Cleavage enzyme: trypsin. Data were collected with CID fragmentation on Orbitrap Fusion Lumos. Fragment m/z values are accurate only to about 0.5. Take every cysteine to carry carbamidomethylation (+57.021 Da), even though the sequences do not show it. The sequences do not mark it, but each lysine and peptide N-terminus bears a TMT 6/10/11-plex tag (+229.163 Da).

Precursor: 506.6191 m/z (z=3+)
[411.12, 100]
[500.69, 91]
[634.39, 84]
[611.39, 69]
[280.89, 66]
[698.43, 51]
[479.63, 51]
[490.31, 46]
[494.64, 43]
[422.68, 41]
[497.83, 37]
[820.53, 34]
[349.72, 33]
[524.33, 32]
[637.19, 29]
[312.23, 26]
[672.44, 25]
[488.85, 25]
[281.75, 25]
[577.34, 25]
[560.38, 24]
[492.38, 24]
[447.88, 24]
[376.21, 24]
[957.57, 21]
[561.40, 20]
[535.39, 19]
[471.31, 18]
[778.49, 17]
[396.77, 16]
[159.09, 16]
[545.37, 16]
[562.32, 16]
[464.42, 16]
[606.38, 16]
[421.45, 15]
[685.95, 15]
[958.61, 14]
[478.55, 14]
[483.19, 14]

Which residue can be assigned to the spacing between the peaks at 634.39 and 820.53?
Delta = 186.14; match: tryptophan (W) (residue mass 186.08).

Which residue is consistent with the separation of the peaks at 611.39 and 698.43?
The difference is 87.04, which corresponds to serine (S), residue mass 87.03.

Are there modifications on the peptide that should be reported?
No, none to report.

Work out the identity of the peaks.
y2 +HR at 312.23 | y4 +LV at 524.33 | y5 +S at 611.39 | y6 +S at 698.43 | y6²⁺ at 349.72 | y8²⁺ +GW at 471.31 | b2 +FS at 464.42 | b3 +L at 577.34 | b4 +G at 634.39 | b5 +W at 820.53 | b7²⁺ +SS at 497.83 | b10²⁺ +LVH at 672.44 | b7-H2O²⁺ at 488.85 | b8-H2O²⁺ at 545.37 | a4 at 606.38 | y3 or b5²⁺ at 411.12 | p-H2O³⁺ at 500.69 | imm. W at 159.09

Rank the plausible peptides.
FSLGWSSLVHR
Posterior probability: 0.99
Alternatives: -

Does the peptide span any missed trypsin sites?
None.

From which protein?
Mitofusin-1 (MFN1, Q8IWA4), residues 524 to 534.

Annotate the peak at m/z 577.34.
m/z 577.34 = b3; the first 3 residues (FSL), charge 1+.